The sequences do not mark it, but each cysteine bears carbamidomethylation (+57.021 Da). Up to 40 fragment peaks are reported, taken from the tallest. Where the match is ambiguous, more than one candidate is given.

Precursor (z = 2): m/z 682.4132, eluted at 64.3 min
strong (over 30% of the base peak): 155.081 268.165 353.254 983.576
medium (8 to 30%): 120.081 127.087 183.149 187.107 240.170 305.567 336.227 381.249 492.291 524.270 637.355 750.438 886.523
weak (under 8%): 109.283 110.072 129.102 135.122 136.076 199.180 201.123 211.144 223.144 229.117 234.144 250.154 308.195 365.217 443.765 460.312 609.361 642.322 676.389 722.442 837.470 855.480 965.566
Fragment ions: 234.144 -> y2 | 460.312 -> y4 | 676.389 -> y6 | 886.523 -> y8 | 443.765 -> y8 2+ | 983.576 -> y9 | 492.291 -> y9 2+ | 155.081 -> b2 | 268.165 -> b3 | 381.249 -> b4 | 129.102 -> y1-H2O | 965.566 -> y9-H2O | 250.154 -> b3-H2O | 127.087 -> a2 | 240.170 -> a3 | 353.254 -> a4 | 183.149 -> internal-PL-CO | 201.123 -> internal-LS | 211.144 -> internal-PL | 308.195 -> internal-IPP | 524.270 -> internal-PPLSE | 637.355 -> internal-PPLSEI
Possible identities:
1. GPLIPPLSEILSK (0.99)
PTMs: none
Elemental formula: C64H110N14O18
Mass error: -0.3 ppm
Bond coverage: 7 of 12
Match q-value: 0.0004
Species: Mus musculus
Neutral mass: 1362.812 Da
Residues whose order the peaks leave open: G1-P2, P6-L7, S8-E9, S12-K13

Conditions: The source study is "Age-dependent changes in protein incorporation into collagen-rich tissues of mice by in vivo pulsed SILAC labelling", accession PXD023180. In terms of species, the sample is from Mus musculus. The enzyme used for digestion was trypsin. Fragmentation was done with HCD.